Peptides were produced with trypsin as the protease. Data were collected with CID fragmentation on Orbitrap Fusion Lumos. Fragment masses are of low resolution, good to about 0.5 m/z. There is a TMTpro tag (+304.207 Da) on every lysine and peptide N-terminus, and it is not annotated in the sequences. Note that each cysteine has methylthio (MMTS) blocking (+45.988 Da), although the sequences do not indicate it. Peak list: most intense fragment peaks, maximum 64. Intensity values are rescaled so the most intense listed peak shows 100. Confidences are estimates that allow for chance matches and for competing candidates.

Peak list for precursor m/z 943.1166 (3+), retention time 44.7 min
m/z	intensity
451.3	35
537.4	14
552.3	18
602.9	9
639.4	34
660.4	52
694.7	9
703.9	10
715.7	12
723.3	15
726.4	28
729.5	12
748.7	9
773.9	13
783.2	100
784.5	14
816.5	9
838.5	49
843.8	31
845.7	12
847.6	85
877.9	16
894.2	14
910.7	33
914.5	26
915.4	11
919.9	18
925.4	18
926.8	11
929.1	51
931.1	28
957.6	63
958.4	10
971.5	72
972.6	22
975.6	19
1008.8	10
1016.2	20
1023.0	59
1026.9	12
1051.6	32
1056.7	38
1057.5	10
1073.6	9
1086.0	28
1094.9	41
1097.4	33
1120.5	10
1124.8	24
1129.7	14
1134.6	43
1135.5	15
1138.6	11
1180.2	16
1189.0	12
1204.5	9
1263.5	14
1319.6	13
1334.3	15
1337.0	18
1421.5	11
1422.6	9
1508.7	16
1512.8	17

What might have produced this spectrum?
VSTHSQEMDSGTEYGMGSSTK
Confidence in the match: confident

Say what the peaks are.
451.3 [y1] | 537.4 [b7(2+)] | 552.3 [y2] | 602.9 [b8(2+)] | 639.4 [y3] | 660.4 [b9(2+)] | 703.9 [b10(2+)] | 723.3 [b11-H2O(2+)] | 726.4 [y4] | 729.5 [b4] | 773.9 [b12-H2O(2+) or y19-H2O(3+)] | 783.2 [b12(2+) or y5] | 816.5 [b5] | 838.5 [b13-H2O(2+)] | 847.6 [b13(2+)] | 877.9 [y14(2+)] | 914.5 [y6] | 915.4 [y6+i] | 919.9 [b14-H2O(2+)] | 929.1 [b14(2+)] | 957.6 [b15(2+)] | 971.5 [y7] | 972.6 [y7+i] | 1023.0 [b16(2+)] | 1051.6 [b17(2+)] | 1073.6 [b7] | 1086.0 [b18-H2O(2+)] | 1094.9 [b18(2+)] | 1129.7 [b19-H2O(2+)] | 1134.6 [y8] | 1135.5 [y8+i] | 1138.6 [b19(2+)] | 1180.2 [b20-H2O(2+)] | 1189.0 [b20(2+)] | 1204.5 [b8] | 1263.5 [y9] | 1319.6 [b9] | 1508.7 [y12]

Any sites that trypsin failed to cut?
None present.

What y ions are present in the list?
y1, y2, y3, y4, y6, y7, y8, y9, y12 and y14.